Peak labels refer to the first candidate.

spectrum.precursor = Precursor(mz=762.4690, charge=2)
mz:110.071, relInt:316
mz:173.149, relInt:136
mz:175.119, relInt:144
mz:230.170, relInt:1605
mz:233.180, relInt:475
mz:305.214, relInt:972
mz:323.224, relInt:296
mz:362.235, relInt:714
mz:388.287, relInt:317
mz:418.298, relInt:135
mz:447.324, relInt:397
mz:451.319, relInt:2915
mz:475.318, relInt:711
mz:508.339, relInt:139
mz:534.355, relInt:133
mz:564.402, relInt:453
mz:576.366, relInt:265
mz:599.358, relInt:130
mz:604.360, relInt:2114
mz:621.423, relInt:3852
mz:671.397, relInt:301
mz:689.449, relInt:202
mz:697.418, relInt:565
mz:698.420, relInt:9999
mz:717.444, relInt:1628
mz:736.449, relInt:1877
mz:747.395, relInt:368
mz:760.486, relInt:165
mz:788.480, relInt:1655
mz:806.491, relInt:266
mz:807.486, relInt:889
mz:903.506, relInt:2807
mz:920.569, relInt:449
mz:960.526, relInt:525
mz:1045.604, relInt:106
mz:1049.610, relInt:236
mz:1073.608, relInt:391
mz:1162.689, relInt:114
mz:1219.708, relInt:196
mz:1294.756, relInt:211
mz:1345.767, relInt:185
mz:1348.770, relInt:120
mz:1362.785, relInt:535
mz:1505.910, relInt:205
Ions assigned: y1 +K(tmtpro) at 451.319, y2 +I at 564.402, y3 +G at 621.423, y4 +N(deam) at 736.449, y5 +A at 807.486, y6 +L at 920.569, y7 +E at 1049.610, y8 +L at 1162.689, b1 +(tmtpro)-G at 362.235, b2 +L at 475.318, b3 +E at 604.360, b4 +L at 717.444, b5 +A at 788.480, b6 +N(deam) at 903.506, b7 +G at 960.526, b8 +I at 1073.608, a2 at 447.324, a3 at 576.366, a4 at 689.449, a5 at 760.486, cleaved tag at 305.214
Peptide call: (tmtpro)-GLELAN(deam)GIK(tmtpro) - secure, 99%
Molecular formula: C56[13C]14H120N12[15N]4O20 | Mass error: +1.2 ppm | Intensity explained: 58% | Cleavages seen: 8 of 8 | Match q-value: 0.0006 | Taxon: Mus musculus | Precursor neutral mass: 1522.923 Da

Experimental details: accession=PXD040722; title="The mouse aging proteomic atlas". Material from Mus musculus was analysed. Sample conditions: strain: C57BL/6J; genotype: wild type; mixed in run: ages 6, 15, 24 and 30 months. Peptides were generated by digestion with trypsin. Data were collected on Orbitrap Fusion Lumos.